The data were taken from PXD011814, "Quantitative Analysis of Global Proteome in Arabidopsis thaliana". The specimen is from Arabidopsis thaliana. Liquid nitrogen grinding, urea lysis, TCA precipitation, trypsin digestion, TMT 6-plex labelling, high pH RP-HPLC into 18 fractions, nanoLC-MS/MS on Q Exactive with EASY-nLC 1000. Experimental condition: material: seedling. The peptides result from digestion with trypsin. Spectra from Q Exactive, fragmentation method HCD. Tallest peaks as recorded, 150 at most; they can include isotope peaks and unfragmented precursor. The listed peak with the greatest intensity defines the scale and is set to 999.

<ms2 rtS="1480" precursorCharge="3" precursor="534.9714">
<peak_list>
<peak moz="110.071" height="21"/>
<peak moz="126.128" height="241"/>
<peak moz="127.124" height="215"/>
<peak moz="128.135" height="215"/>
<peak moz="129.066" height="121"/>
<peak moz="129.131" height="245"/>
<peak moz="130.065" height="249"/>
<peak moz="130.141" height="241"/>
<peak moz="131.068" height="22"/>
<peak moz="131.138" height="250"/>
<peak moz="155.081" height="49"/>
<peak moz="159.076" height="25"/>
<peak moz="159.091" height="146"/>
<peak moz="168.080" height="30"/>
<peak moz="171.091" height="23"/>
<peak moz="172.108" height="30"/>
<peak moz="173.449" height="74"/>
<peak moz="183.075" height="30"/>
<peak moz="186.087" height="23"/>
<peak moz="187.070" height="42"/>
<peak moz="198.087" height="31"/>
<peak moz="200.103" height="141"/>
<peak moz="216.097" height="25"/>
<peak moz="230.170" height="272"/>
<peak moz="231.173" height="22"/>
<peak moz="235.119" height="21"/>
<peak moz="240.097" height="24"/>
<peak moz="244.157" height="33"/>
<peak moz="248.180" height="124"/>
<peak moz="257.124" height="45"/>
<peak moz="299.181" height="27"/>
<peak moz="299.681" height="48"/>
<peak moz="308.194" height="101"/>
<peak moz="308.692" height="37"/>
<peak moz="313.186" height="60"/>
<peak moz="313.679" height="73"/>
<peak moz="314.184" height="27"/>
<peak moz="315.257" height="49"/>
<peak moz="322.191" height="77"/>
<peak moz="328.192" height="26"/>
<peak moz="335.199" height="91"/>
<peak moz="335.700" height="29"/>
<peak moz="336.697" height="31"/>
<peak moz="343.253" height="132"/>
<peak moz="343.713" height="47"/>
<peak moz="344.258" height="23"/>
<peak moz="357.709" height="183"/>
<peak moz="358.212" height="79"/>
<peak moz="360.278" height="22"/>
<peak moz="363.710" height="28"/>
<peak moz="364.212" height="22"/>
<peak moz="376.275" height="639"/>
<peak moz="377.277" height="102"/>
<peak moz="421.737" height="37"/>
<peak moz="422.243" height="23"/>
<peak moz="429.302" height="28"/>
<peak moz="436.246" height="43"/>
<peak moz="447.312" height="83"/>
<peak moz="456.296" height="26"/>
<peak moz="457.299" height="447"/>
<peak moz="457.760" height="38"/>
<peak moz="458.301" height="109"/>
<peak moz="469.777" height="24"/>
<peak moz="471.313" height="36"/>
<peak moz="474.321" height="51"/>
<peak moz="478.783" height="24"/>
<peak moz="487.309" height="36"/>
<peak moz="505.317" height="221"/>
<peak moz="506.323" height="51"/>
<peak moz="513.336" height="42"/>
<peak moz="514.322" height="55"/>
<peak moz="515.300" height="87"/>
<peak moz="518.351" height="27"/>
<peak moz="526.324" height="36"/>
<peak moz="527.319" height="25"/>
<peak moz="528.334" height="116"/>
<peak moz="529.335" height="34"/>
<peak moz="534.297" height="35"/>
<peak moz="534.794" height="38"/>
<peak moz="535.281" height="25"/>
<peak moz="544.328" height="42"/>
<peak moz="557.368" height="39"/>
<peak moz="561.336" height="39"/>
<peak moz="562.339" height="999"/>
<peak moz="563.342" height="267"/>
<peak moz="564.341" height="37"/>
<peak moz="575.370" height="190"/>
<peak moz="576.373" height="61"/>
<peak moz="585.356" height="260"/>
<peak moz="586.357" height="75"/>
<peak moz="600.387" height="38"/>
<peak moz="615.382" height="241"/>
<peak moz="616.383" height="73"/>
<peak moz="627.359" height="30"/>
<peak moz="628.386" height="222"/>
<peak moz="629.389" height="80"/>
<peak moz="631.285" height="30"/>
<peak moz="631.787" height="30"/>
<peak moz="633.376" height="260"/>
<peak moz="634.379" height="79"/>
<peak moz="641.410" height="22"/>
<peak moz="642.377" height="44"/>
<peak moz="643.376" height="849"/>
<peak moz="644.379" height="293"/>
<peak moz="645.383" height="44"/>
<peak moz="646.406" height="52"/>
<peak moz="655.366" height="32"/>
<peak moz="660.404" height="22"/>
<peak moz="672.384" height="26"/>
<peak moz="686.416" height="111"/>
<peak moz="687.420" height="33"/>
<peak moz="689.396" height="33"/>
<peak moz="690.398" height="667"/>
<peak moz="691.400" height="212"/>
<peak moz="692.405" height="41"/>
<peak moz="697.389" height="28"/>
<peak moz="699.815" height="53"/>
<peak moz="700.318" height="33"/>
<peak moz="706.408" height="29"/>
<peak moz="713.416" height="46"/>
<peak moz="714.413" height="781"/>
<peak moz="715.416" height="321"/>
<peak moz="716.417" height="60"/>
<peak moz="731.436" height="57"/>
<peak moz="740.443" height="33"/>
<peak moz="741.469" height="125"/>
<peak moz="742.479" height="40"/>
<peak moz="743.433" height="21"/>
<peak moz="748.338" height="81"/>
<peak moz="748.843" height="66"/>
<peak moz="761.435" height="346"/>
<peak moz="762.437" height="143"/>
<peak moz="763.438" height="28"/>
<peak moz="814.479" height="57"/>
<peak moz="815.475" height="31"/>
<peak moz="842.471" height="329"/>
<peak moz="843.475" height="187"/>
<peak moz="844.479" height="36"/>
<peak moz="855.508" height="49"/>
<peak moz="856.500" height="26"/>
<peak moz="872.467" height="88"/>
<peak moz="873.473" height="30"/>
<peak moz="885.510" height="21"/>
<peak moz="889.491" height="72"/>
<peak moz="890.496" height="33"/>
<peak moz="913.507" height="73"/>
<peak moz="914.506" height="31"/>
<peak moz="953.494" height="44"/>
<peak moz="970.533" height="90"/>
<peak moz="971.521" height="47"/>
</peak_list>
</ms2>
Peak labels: 376.275 = y1 +K[TMT6plex]; 505.317 = y2 +E; 562.339 = y3 +G; 633.376 = y4 +A; 690.398 = y5 +G; 761.435 = y6 +A; 889.491 = y7 +Q; 343.253 = b1 +[TMT6plex]-L; 457.299 = b2 +N; 643.376 = b3 +W; 714.413 = b4 +A; 842.471 = b5 +Q; 913.507 = b6 +A; 970.533 = b7 +G; 487.309 = y2-H2O; 244.157 = y2-H2O++; 544.328 = y3-H2O; 672.384 = y5-H2O; 336.697 = y5-H2O++; 872.467 = y7-NH3; 436.246 = y7-H2O++; 697.389 = b4-NH3; 953.494 = b7-NH3; 315.257 = a1; 429.302 = a2; 615.382 = a3; 686.416 = a4; 814.479 = a5; 885.510 = a6; 129.066 = int AG; 159.076 = int GE-CO; 172.108 = int AQ-CO; 186.087 = int GAG; 187.070 = int GE; 200.103 = int AQ; 257.124 = int QAG; 159.091 = imm(W); 230.170 = whole tag; 126.128 = reporter; 127.124 = reporter; 128.135 = reporter; 129.131 = reporter; 130.141 = reporter; 131.138 = reporter; 231.173 = whole tag iso1; 344.258 = b1 iso1; 377.277 = y1 iso1; 458.301 = b2 iso1; 506.323 = y2 iso1; 563.342 = y3 iso1; 564.341 = y3 iso2; 616.383 = a3 iso1; 634.379 = y4 iso1; 644.379 = b3 iso1; 645.383 = b3 iso2; 687.420 = a4 iso1; 691.400 = y5 iso1; 692.405 = y5 iso2; 715.416 = b4 iso1; 716.417 = b4 iso2; 762.437 = y6 iso1; 763.438 = y6 iso2; 815.475 = a5 iso1; 843.475 = b5 iso1; 844.479 = b5 iso2; 873.473 = y7-NH3 iso1; 890.496 = y7 iso1; 914.506 = b6 iso1
Putative peptide: [TMT6plex]-LNWAQAGAGEK[TMT6plex]
Certainty: high
Other contenders: none found
Modified residues: a TMT 6/10/11-plex tag on the N-terminus and a TMT 6/10/11-plex tag on K11
Calculated mass: 1601.8931 Da
Mass error: -0.5 ppm
Share of listed intensity explained: 71%